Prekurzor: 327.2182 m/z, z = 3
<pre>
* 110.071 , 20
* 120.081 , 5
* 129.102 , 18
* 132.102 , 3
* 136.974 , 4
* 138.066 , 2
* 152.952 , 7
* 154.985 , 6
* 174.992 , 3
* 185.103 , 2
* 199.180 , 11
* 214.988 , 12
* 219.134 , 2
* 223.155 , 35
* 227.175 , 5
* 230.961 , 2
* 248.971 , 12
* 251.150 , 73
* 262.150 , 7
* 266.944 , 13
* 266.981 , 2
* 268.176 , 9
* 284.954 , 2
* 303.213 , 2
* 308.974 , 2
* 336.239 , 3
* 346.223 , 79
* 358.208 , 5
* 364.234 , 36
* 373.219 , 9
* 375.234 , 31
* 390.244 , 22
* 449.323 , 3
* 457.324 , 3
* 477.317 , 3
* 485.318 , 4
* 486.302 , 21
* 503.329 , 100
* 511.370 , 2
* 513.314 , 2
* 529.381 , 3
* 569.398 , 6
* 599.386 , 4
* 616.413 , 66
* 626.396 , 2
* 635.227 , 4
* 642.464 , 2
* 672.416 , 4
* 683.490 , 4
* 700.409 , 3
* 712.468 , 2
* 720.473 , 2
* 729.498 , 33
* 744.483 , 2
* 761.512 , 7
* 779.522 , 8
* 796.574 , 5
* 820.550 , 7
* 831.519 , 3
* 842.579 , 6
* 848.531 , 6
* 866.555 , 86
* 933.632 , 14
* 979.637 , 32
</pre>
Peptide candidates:
1. HLLIKRSL	confident
PTMs: none
Elemental formula: C45H82N14O10
Theoretical neutral mass: 978.6338 Da
Error: -1.1 ppm
Intensity explained: 66%
Bonds covered: 7 of 7
Protein match: Dynactin subunit 4 (DCTN4, Q9UJW0)
Position in protein: 268-275
Fragment annotation:
ion	m/z
y1	132.102
y2	219.134
y3	375.234
y4	503.329
y5	616.413
y6	729.498
y7	842.579
b2	251.150
b3	364.234
b4	477.317
b5²⁺	303.213
b6	761.512
y3-NH3	358.208
y4-H2O	485.318
y4-NH3	486.302
y5-NH3	599.386
y6-NH3	712.468
b3-H2O	346.223
b6-NH3	744.483
b7-NH3	831.519
a2	223.155
a3	336.239
a4	449.323
p	979.637
internal LL-CO	199.180
internal LL	227.175
internal LIKR	511.370
imm H	110.071

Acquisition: Organism: Homo sapiens. Experimental condition: strain: C8166; material: T cell line cells; treatment: uninfected; extract: HLA class I-bound peptides (W6/32 immunoprecipitation). Undigested sample; no protease applied. What were the spectra measured on? Orbitrap Fusion Lumos.